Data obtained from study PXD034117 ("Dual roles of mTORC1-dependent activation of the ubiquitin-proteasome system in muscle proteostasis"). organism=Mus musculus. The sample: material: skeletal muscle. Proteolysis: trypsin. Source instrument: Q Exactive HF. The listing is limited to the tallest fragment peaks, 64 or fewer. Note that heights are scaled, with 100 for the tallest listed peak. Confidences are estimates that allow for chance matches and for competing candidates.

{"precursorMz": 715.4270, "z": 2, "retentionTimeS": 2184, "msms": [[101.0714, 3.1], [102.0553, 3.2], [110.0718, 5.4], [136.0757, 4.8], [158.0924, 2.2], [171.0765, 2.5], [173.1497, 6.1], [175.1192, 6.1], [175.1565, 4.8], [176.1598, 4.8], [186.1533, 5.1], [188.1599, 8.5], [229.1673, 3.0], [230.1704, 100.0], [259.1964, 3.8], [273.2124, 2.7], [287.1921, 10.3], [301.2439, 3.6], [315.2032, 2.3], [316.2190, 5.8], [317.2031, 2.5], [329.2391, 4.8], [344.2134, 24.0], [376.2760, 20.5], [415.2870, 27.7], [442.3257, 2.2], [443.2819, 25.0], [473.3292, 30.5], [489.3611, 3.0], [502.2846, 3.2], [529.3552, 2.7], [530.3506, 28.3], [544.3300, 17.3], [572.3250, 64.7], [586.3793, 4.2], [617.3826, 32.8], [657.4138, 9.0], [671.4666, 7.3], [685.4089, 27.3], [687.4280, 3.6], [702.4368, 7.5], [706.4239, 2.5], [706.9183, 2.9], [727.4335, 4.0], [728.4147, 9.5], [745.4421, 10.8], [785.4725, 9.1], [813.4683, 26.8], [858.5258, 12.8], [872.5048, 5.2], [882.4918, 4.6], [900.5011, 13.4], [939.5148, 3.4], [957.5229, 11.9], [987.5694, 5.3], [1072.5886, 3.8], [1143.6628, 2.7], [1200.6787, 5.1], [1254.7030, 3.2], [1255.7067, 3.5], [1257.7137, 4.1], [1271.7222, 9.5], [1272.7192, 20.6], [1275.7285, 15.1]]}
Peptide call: (+229.16)-GGVELQSGPK(+229.16) (confidence 0.99)
Monoisotopic mass: 1428.8342 Da; Share of listed intensity explained: 77%; Protein: Obscurin (Obscn, A2AAJ9); Protein positions: 2757-2766; Organism: Mus musculus; Order taken from the database: none
Peak annotations:
376.2760 → y1 +K(+229.16)
473.3292 → y2 +P
530.3506 → y3 +G
617.3826 → y4 +S
745.4421 → y5 +Q
858.5258 → y6 +L
987.5694 → y7 +E
1143.6628 → y9 +GV
287.1921 → b1 +(+229.16)-G
344.2134 → b2 +G
443.2819 → b3 +V
572.3250 → b4 +E
685.4089 → b5 +L
813.4683 → b6 +Q
900.5011 → b7 +S
957.5229 → b8 +G
727.4335 → y5-H2O
728.4147 → y5-NH3
882.4918 → b7-H2O
939.5148 → b8-H2O
259.1964 → a1
316.2190 → a2
415.2870 → a3
544.3300 → a4
657.4138 → a5
785.4725 → a6
872.5048 → a7
706.4239 → parent-H2O^2
706.9183 → parent-NH3^2
101.0714 → imm Q
102.0553 → imm E
230.1704 → intact tag